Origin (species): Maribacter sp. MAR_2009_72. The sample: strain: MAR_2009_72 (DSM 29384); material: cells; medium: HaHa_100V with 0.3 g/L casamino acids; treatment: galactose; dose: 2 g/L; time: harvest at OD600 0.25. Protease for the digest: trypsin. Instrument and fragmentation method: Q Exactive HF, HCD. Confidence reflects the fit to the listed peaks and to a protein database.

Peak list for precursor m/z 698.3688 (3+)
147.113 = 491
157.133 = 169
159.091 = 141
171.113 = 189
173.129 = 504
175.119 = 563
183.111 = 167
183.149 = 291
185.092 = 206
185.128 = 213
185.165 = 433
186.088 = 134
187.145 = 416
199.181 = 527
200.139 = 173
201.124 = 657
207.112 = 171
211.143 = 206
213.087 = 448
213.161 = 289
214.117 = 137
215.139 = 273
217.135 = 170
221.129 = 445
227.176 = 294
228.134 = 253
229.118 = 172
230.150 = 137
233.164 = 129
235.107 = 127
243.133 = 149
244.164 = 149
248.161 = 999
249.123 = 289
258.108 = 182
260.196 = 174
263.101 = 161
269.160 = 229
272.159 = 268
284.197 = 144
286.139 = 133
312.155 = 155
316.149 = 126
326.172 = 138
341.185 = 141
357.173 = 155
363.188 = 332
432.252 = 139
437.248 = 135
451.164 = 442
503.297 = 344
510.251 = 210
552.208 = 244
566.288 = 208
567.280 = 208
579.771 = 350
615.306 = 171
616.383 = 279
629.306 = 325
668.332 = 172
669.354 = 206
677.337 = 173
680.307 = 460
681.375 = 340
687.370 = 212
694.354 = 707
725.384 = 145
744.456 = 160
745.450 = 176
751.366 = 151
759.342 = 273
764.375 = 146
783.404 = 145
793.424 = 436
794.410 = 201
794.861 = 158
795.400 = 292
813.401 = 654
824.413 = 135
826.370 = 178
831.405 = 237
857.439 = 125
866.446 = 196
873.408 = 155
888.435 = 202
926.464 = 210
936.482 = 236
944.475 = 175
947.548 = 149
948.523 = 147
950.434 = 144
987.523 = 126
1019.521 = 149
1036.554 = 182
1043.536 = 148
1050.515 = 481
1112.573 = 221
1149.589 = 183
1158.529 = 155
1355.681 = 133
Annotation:
y1: 175.119
a3: 214.117
y3: 437.248
y4: 566.288
b7: 668.332
y5-17: 677.337
y5: 694.354
y6: 793.424
b8-18: 813.401
b8: 831.405
b9-18: 926.464
y7: 936.482
b9: 944.475
b10: 1043.536
y8: 1050.515
y9: 1149.589
Sequences that fit:
- GPSAVQQYLVNE[Methyl]VQEVYR	0.90
PTMs: methylation on E12; Explained intensity: 20%; Measured neutral mass: 2092.085 Da